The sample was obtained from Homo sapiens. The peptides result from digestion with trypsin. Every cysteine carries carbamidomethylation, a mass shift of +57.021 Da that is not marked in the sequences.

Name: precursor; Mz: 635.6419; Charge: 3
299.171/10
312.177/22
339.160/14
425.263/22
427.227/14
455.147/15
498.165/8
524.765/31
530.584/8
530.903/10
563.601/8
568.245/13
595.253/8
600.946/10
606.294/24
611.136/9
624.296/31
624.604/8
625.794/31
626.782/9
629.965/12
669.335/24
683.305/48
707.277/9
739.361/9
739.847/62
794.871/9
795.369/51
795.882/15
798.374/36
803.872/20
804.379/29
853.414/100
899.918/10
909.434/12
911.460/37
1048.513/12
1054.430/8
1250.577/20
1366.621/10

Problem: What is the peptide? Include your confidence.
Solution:
* AQVQLDSDHLEEDIHR [0.99]

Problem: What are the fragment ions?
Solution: 312.177: y2; 425.263: y3; 669.335: y5; 798.374: y6; 911.460: y7; 1048.513: y8; 524.765: y8^2+; 1250.577: y10; 625.794: y10^2+; 739.847: y12^2+; 803.872: y13^2+; 853.414: y14^2+; 299.171: b3; 427.227: b4; 683.305: b12^2+; 794.871: y13-18^2+; 795.369: y13-17^2+; 629.965: precursor-17^3+; 804.379: y13^2+ M+1